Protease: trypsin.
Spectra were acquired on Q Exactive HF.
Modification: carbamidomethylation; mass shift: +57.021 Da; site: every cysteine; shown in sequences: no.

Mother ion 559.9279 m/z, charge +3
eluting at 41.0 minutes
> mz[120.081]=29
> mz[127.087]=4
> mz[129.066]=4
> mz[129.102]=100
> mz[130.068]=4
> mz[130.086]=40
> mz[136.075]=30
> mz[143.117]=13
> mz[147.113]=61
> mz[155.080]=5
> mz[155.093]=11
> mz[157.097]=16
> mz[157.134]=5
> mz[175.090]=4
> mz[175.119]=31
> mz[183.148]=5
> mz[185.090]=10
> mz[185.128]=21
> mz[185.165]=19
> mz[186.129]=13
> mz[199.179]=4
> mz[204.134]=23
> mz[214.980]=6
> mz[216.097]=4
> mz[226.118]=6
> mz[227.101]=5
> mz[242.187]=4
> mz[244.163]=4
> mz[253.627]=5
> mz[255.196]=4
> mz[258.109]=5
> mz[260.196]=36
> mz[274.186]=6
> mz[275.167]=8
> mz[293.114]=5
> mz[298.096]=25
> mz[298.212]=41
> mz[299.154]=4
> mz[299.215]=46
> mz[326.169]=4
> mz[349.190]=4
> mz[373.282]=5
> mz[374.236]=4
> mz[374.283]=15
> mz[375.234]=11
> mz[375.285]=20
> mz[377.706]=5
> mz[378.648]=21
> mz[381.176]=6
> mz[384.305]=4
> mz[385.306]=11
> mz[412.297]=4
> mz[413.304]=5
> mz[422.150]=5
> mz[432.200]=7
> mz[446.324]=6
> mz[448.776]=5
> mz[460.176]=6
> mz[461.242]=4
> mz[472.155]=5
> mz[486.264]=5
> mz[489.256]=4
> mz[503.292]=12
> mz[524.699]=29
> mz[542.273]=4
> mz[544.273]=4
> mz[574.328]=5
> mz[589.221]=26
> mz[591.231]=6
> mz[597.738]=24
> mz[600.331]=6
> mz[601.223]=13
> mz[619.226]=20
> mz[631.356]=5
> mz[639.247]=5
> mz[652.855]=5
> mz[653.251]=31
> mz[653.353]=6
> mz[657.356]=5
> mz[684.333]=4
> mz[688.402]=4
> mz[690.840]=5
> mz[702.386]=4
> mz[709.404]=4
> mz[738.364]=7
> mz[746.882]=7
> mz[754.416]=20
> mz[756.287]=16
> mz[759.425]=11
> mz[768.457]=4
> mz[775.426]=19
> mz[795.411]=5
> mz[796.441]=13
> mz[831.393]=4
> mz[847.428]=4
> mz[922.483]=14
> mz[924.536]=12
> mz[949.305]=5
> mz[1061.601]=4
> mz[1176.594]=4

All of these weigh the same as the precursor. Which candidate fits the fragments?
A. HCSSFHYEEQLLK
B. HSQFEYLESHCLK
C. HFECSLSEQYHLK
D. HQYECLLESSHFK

The answer is HCSSFHYEEQLLK, option A. Totals of matched b and y ions: 15 for A, 2 for B, 2 for C and 2 for D.

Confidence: 0.99
Fragment annotation: Imm-F at 120.081, y1-H2O at 129.102, y1-NH3 at 130.086, Imm-Y at 136.075, y1 at 147.113, y2-H2O at 242.187, y2 at 260.196, b2 at 298.096, y3 at 373.282, b6++ at 378.648, b7++ at 460.176, b4 at 472.155, b8++ at 524.699, b9++ at 589.221, a5 at 591.231, b5-H2O at 601.223, b5 at 619.226, b10++ at 653.251, y11++ at 690.840, b6 at 756.287, y6 at 759.425, y7 at 922.483
Probably co-isolated: KGQFRPPLPGPEVAGK, charge 3, m/z 559.99; its peaks: y2 at 204.134, y4 at 374.236, y6 at 600.331, y7 at 657.356, b8 at 924.536, y11 at 1061.601